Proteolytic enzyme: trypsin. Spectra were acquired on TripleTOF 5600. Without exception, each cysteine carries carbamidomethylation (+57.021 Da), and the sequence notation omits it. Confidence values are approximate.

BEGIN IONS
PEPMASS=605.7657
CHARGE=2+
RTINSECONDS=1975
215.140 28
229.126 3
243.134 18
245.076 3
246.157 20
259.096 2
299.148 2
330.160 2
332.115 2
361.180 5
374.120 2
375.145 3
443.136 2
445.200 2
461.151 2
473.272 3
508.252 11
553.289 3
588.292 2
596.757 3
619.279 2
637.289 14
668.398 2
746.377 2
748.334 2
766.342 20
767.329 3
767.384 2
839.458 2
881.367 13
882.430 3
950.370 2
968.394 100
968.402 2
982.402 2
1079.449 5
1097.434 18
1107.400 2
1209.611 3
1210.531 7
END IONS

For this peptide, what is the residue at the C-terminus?
R, arginine.

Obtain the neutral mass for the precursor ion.
1209.517 Da = 2 × (m/z − 1.00728).

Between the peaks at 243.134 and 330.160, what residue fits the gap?
The distance between the peaks is 87.026, which fits the residue mass of serine (S), 87.032.

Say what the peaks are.
215.140 is a(2), 229.126 is y(2)-NH3, 243.134 is b(2), 245.076 is internal DE, 246.157 is y(2), 330.160 is b(3), 361.180 is y(3), 374.120 is internal DEE, 445.200 is b(4), 461.151 is internal ESDE, 508.252 is y(4), 596.757 is precursor-H2O 2+, 619.279 is y(5)-H2O, 637.289 is y(5), 748.334 is y(6)-H2O, 766.342 is y(6), 881.367 is y(7), 950.370 is y(8)-H2O, 968.394 is y(8), 1097.434 is y(9)

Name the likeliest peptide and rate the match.
LESDEEFDAR
Reliability: confident

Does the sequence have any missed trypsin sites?
None.

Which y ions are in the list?
y2, y3, y4, y5, y6, y7, y8 and y9.